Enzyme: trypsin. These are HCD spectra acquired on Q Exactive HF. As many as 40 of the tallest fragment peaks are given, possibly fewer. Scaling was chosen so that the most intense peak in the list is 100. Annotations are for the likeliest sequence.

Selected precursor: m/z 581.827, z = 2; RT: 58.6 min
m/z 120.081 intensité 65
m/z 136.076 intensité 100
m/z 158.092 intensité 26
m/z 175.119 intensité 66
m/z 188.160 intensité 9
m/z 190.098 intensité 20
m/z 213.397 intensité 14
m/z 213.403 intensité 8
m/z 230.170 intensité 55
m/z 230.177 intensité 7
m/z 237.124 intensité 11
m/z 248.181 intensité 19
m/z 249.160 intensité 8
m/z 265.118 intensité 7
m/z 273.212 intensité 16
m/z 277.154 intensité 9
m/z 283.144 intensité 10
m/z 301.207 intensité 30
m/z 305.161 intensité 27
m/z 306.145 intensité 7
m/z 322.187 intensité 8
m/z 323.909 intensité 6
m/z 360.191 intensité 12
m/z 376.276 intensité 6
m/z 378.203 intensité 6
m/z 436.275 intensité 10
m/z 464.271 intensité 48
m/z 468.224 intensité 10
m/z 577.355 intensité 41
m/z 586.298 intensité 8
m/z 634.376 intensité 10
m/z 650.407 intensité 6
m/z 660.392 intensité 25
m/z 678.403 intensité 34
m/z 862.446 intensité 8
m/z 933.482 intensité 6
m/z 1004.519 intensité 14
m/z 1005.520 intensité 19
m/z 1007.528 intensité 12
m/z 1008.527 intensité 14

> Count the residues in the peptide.
7 residues.

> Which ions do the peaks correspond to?
| m/z | ion |
|---|---|
| 175.12 | y1 |
| 322.19 | y2 |
| 586.30 | y4 |
| 862.45 | y6 |
| 301.21 | b1 |
| 464.27 | b2 |
| 577.36 | b3 |
| 678.40 | b4 |
| 158.09 | y1-NH3 |
| 305.16 | y2-NH3 |
| 468.22 | y3-NH3 |
| 660.39 | b4-H2O |
| 273.21 | a1 |
| 436.28 | a2 |
| 650.41 | a4 |
| 237.12 | int TY-CO |
| 249.16 | int YL-CO |
| 265.12 | int TY |
| 277.15 | int YL |
| 360.19 | int YLT-H2O |
| 378.20 | int YLT |
| 120.08 | imm. F |
| 136.08 | imm. Y |
| 230.17 | cleaved tag |

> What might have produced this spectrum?
[TMT6plex]-AYLTYFR
Reliability: very strong

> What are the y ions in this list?
y1, y2, y4 and y6.

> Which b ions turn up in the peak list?
b1, b2, b3 and b4.